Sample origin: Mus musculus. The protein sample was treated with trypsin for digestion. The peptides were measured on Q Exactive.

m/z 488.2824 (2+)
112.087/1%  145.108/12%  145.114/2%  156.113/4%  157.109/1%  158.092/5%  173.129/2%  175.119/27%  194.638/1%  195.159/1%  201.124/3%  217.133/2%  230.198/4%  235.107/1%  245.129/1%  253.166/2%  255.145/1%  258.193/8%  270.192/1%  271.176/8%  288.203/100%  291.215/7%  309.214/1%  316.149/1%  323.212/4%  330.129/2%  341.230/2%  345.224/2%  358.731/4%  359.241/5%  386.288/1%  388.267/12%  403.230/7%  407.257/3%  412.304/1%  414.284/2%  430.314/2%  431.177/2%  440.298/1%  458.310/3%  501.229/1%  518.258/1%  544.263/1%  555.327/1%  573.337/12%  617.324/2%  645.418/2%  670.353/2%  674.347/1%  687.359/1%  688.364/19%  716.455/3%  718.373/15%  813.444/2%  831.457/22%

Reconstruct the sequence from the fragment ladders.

Precursor (2+) at m/z 488.2824: neutral mass 974.550 Da.

y series, C-terminal residue first, counted from water plus a proton (19.018):
y1 175.119: +156.101 = R
y2 288.203: +113.084 = L/I
y3 403.230: +115.027 = D
y4 518.258: +115.028 = D
y5 617.324: +99.066 = V
y6 718.373: +101.049 = T
Remaining mass between the last y ion and MH+: 257.18 = L/I with the terminal +144.10

From the N-terminus, the b series, with one proton (1.007) as its origin:
b1 258.193: +257.186 = L/I with the terminal +144.10
b2 359.241: +101.048 = T
b3 458.310: +99.069 = V
b4 573.337: +115.027 = D
b5 688.364: +115.027 = D
MH+ - H2O - last b ion: 269.18 = a gap, perhaps L/I + R

Record: peptide [+144.1021]-LTVDDIR, matched; mass 974.552 Da, calculated. The ladders do not distinguish L from I.

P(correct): 0.99
Peaks accounted for: 175.12 (y1), 288.20 (y2), 403.23 (y3), 518.26 (y4), 617.32 (y5), 718.37 (y6), 258.19 (b1), 359.24 (b2), 458.31 (b3), 573.34 (b4), 688.36 (b5), 157.11 (y1-H2O), 158.09 (y1-NH3), 270.19 (y2-H2O), 271.18 (y2-NH3), 501.23 (y4-NH3), 341.23 (b2-H2O), 440.30 (b3-H2O), 555.33 (b4-H2O), 670.35 (b5-H2O), 230.20 (a1), 430.31 (a3), 173.13 (int. TV-CO), 201.12 (int. TV), 316.15 (int. TVD), 330.13 (int. VDD), 431.18 (int. TVDD), 112.09 (R-NH3 immonium), 145.11 (tag ion)